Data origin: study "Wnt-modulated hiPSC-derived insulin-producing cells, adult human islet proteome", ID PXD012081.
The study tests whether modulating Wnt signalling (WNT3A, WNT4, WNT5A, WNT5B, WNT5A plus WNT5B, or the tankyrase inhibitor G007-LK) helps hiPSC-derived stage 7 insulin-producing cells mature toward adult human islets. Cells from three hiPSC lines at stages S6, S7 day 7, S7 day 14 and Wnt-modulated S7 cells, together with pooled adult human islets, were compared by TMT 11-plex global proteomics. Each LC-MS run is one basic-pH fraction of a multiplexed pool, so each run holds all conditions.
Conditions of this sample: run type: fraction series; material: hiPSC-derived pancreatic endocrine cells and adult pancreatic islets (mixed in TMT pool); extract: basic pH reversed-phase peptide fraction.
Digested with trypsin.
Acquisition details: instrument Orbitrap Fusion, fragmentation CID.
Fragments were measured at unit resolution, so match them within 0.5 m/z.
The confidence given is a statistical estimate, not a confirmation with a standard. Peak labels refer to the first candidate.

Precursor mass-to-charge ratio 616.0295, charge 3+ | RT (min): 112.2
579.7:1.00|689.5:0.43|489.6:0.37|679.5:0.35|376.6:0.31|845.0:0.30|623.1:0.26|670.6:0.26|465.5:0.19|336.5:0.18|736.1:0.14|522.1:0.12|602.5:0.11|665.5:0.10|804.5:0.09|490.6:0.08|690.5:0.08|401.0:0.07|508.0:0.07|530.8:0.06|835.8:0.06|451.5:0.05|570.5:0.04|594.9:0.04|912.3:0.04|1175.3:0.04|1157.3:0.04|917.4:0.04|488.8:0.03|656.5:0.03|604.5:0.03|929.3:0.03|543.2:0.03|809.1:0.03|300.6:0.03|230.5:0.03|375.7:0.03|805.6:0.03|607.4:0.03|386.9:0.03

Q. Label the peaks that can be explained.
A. [(336.5, "b4++"), (376.6, "y1"), (401.0, "b5++"), (465.5, "b6++"), (489.6, "y2"), (490.6, "y2 isotope"), (522.1, "b7++"), (570.5, "b8-H2O++"), (579.7, "b8++"), (602.5, "y3"), (623.1, "b9++"), (665.5, "y10-H2O++"), (670.6, "b10-H2O++"), (679.5, "b10++"), (689.5, "y4"), (690.5, "y4 isotope"), (736.1, "b11++"), (804.5, "y5"), (805.6, "y5 isotope")]

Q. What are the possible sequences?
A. [+229.1629]-IRGDEELDSLIK[+229.1629]
How sure: 0.99

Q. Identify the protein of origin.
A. Histone H2A.Z (H2AZ1, P0C0S5), residues 91 to 102; number of other genes with the same peptide: 1.

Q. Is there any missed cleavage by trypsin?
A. 1 (after R2).